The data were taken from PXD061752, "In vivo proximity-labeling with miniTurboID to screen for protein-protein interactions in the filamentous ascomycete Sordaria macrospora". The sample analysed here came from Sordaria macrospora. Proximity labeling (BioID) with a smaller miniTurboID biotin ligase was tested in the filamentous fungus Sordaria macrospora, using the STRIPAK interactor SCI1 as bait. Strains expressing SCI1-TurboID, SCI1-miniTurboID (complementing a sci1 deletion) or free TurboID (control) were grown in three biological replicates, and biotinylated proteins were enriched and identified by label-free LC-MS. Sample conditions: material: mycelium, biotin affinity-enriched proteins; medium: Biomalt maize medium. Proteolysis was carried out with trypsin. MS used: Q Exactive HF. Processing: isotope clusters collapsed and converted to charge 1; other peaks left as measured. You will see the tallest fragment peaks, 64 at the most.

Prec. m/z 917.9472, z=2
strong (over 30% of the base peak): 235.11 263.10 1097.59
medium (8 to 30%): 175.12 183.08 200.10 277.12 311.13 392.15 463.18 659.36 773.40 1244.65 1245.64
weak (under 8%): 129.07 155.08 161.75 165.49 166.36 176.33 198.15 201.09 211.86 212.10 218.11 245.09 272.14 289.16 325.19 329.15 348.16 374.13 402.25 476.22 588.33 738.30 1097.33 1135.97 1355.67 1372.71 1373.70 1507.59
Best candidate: DFEAQFPNLNAWLNR (very high)
Molecular formula: C84H119N23O24; Explained intensity: 90%; Bonds covered: 11 of 14; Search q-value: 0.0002; From protein: Glutathione S-transferase (SMACR_04477, A0A8S9A1Q6); Position in protein: 190-204; Neutral mass: 1833.880 Da; Order not fixed by the main ion series: D1-F2, P7-L9
Fragment annotation: 175.12 = y1 | 289.16 = y2 | 402.25 = y3 | 588.33 = y4 | 659.36 = y5 | 773.40 = y6 | 1097.59 = y9 | 1244.65 = y10 | 1372.71 = y11 | 263.10 = b2 | 392.15 = b3 | 463.18 = b4 | 738.30 = b6 | 272.14 = y2-NH3 | 1355.67 = y11-NH3 | 245.09 = b2-H2O | 374.13 = b3-H2O | 235.11 = a2 | 183.08 = int(EA-H2O) | 200.10 = int(AQ) | 201.09 = int(EA) | 212.10 = int(PN) | 277.12 = int(FE) | 311.13 = int(EAQ-H2O) | 325.19 = int(PNL) | 329.15 = int(EAQ) | 348.16 = int(FEA) | 476.22 = int(FEAQ)